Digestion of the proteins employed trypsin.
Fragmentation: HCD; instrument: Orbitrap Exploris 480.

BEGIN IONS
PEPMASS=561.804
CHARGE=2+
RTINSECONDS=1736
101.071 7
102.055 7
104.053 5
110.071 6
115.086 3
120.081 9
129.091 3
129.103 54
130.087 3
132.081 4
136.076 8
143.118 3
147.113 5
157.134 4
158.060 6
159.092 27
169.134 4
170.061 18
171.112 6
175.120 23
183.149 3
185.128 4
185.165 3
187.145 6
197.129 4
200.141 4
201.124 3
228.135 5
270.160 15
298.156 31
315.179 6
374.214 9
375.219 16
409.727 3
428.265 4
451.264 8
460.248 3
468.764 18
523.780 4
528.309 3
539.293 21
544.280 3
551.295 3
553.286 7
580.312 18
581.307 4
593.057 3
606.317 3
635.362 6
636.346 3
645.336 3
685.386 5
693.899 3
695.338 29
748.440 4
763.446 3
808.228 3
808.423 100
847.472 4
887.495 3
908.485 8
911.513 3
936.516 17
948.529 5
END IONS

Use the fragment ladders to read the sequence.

From precursor m/z 561.804 and charge 2+, the neutral mass comes to 1121.593 Da.

The y ladder begins at 19.018 (water plus a proton) and is read from the C-terminus:
y1 175.120: +156.102 = R
y3 451.264: +276.144 = a gap (could be L/I + Y, in either order)
y4 580.312: +129.048 = E
y5 695.338: +115.026 = D
y6 808.423: +113.085 = L/I
y7 936.516: +128.093 = K
From the final y ion to the whole peptide (MH+): 186.08 = W

b ions, from the N-terminus, starting at a proton (1.007):
b2 315.179: +314.172 = a gap (could be K + W, in either order)
b3 428.265: +113.086 = L/I

What the steps support is WKLDE[gap 276.144]R; they leave the rest open. Read L as L or I.

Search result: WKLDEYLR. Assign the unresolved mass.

- YL: calculated 276.147, observed 276.144
Peptide mass: 1121.587 Da (calculated).

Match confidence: secure, 99%
Fragment matches:
102.06: E immonium
136.08: Y immonium
159.09: W immonium
175.12: y1
298.16: b2-NH3
315.18: b2
428.27: b3
451.26: y3
460.25: y7-NH3^2
468.76: y7^2
553.29: parent-NH3^2
580.31: y4
695.34: y5
808.42: y6
936.52: y7